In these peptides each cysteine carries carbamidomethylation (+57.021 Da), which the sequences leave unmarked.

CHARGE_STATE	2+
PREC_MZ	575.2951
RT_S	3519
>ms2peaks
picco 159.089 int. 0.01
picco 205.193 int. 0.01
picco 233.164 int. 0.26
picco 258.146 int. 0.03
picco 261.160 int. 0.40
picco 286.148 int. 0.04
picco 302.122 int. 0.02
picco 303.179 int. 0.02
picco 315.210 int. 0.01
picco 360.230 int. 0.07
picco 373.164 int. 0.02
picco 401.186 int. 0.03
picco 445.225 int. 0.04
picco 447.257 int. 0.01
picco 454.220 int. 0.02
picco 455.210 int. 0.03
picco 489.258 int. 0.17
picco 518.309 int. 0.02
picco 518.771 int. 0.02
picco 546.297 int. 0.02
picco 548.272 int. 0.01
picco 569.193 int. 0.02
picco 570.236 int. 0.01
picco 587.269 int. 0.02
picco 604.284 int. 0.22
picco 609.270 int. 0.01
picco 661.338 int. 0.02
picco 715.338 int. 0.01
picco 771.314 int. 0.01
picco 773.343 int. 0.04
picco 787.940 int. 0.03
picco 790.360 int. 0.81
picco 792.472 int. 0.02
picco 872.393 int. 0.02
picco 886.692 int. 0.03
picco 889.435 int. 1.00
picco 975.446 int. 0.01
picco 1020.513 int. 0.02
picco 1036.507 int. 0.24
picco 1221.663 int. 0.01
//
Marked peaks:
  303.179 y2+
  489.258 y3+
  604.284 y4+
  790.360 y5+
  889.435 y6+
  445.225 y6++
  1036.507 y7+
  261.160 b2+
  360.230 b3+
  661.338 b5+
  286.148 y2-NH3+
  773.343 y5-NH3+
  872.393 y6-NH3+
  233.164 a2+
  401.186 internal VWD
Candidate: IFVWDWQR - 0.99
Modified residues: none; Theoretical neutral mass: 1148.5767 Da; Intensity explained: 88%; Bonds covered: 6 of 7; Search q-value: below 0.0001

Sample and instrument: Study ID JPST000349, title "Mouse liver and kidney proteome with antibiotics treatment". The sample was prepared from Mus musculus. Protease used: trypsin. What were the spectra measured on? TripleTOF 5600.